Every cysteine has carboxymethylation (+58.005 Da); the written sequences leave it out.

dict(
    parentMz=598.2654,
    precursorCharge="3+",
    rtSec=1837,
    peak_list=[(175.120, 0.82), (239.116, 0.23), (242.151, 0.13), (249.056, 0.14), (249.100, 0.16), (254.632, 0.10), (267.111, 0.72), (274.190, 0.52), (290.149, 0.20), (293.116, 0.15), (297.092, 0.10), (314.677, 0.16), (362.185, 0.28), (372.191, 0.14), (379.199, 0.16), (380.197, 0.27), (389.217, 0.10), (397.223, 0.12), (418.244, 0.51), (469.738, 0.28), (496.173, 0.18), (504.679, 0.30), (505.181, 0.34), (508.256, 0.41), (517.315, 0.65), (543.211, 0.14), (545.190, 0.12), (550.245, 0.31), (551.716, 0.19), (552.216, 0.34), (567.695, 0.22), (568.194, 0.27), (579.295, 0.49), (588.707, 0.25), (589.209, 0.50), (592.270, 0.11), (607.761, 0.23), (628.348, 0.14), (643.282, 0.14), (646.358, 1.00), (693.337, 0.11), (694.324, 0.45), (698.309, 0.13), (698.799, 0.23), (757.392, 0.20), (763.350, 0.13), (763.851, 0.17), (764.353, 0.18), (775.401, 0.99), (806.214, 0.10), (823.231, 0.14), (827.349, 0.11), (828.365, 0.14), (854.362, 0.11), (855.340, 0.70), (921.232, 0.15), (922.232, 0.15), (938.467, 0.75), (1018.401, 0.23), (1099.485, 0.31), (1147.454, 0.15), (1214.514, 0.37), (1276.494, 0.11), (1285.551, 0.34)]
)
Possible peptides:
#1 HELQAN[Deamidated]CYEEVKDR	near certain
Explained intensity: 73%; Backbone bonds with an ion: 13 of 13; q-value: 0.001; Source protein: Cofilin-1 (Cfl1, P18760); Species: Mus musculus; Precursor neutral mass: 1791.774 Da
Marked peaks:
175.12 y1
239.12 a2
242.15 internal LQ
249.10 b2-H2O
254.63 b4++
267.11 b2
290.15 y2
293.12 internal YE
314.68 y5-H2O++
362.19 b3-H2O
379.20 y6-H2O++
380.20 b3
418.24 y3
469.74 y7++
508.26 b4
517.32 y4
550.25 y8++
579.30 b5
592.27 precursor-H2O+++
607.76 y9++
628.35 y5-H2O
643.28 y10++
646.36 y5
694.32 b6
698.31 y11-H2O++
698.80 y11-NH3++
757.39 y6-H2O
763.85 y12++
764.35 y12++ isotope
775.40 y6
827.35 a7
828.37 y13++
855.34 b7
938.47 y7
1018.40 b8
1099.49 y8
1147.45 b9
1214.51 y9
1276.49 b10
1285.55 y10

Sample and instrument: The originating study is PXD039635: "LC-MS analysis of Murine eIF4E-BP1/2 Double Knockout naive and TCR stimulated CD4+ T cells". This sample is of Mus musculus origin. Sample details: material: CD4+ T cells. The protein sample was treated with trypsin for digestion. Instrument = Orbitrap Fusion.